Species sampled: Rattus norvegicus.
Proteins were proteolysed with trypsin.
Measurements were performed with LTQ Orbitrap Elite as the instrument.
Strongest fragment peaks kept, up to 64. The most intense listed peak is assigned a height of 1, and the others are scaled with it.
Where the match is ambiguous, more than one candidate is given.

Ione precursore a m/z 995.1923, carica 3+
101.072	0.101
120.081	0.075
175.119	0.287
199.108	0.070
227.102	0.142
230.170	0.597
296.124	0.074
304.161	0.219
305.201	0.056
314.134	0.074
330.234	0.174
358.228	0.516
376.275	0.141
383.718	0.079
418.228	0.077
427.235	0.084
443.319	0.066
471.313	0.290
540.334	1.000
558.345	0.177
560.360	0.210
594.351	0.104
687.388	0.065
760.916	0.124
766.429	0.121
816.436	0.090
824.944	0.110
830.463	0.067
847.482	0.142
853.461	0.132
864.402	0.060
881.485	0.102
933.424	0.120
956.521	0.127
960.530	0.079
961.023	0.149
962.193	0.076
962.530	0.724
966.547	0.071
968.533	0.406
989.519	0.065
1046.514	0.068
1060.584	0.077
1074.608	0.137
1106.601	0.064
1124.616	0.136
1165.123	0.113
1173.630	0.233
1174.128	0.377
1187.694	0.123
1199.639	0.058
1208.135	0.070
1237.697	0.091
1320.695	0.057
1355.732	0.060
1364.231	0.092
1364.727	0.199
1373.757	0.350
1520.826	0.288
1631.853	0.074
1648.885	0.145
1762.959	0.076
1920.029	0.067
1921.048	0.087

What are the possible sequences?
[+229.1629]-QLS[+79.9663]PESLGTLQFGELNLGK[+229.1629]EER (confidence 99%)

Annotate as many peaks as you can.
immonium Q at 101.072, immonium F at 120.081, y1 at 175.119, int PE-CO at 199.108, int PE at 227.102, tag ion at 230.170, int PES-H2O at 296.124, y2 at 304.161, int PES at 314.134, a1 at 330.234, b1 at 358.228, a2 at 443.319, b2 at 471.313, b3-H3PO4 at 540.334, y8++ at 594.351, y10++ at 687.388, y11++ at 760.916, b5-H3PO4 at 766.429, y12-NH3++ at 816.436, y12++ at 824.944, y5-NH3 at 830.463, y5 at 847.482, b6-H3PO4 at 853.461, b5 at 864.402, y13++ at 881.485, b6-H2O at 933.424, y15++ at 960.530, y15++ M+1 at 961.023, parent-H3PO4+++ at 962.530, b7-H3PO4 at 966.547, parent-NH3+++ at 989.519, b7-H2O at 1046.514, y17++ at 1060.584, y7 at 1074.608, b9-H3PO4 at 1124.616, y19-NH3++ at 1165.123, y19++ at 1173.630, y19++ M+1 at 1174.128, y8 at 1187.694, y20-H3PO4++ at 1208.135, b10-H3PO4 at 1237.697, y10 at 1373.757, y11 at 1520.826, y12-NH3 at 1631.853, y12 at 1648.885, y15 at 1920.029, y15 M+1 at 1921.048